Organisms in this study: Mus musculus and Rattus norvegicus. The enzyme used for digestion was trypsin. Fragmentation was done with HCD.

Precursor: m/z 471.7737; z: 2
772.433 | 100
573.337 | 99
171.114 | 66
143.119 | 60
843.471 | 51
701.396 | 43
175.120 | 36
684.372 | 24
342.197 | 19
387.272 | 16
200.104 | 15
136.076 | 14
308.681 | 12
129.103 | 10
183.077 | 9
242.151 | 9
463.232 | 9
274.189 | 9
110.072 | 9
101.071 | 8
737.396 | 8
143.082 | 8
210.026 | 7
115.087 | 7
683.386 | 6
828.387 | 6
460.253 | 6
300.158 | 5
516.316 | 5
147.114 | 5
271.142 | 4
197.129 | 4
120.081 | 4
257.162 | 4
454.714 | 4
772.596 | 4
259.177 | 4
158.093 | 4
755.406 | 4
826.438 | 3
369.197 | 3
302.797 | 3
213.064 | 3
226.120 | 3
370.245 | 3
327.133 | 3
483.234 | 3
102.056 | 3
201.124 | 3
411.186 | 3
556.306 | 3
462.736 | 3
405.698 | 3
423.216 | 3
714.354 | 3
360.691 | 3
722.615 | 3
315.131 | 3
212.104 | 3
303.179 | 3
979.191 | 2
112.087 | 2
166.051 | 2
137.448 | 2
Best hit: VAAQGELVR - 99%
Modifications: none
Formula: C40H71N13O13
Calculated monoisotopic mass: 941.5294 Da
Precursor error: +3.6 ppm
Cleavages seen: 8 of 8
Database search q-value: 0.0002
Observed mass: 941.533 Da
Order taken from the database: none
Identified fragments:
101.071 → immonium Q
102.056 → immonium E
112.087 → immonium R-NH3
115.087 → int AA-CO
143.082 → int AA
143.119 → a2
158.093 → y1-NH3
171.114 → b2
175.120 → y1
200.104 → int AQ
242.151 → b3
257.162 → y2-NH3
271.142 → int AAQ
274.189 → y2
300.158 → int GEL
315.131 → int QGE
342.197 → y6-H2O++
370.245 → y3-NH3
387.272 → y3
516.316 → y4
556.306 → y5-NH3
573.337 → y5
683.386 → y6-H2O
684.372 → y6-NH3
701.396 → y6
755.406 → y7-NH3
772.433 → y7
826.438 → y8-NH3
843.471 → y8